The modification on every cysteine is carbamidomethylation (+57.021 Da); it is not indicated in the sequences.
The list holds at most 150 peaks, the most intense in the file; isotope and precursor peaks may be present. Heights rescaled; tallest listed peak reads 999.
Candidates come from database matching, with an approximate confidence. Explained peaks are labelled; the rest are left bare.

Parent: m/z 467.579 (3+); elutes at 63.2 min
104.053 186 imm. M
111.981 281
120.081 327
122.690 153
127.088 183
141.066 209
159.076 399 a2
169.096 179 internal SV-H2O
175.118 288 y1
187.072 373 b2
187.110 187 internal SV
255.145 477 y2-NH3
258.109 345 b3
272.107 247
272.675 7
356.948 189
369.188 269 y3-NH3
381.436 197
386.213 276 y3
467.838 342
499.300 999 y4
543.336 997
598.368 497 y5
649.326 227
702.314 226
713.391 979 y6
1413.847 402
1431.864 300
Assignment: ADAMSVLDVLNPR
Confidence: almost certain, 99%
Modifications: none
Calculated mass: 1399.7129 Da
Backbone bonds with an ion: 7 of 12
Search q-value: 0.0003
Precursor neutral mass: 1399.715 Da
Stretches of unproven order: A1-D2, M4-L7, N11-P12

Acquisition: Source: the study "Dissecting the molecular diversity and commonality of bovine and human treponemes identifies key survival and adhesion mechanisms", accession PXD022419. Experimental condition: organism: Treponema pedis; material: cell pellet. Cleavage enzyme: trypsin. Spectra from Q Exactive.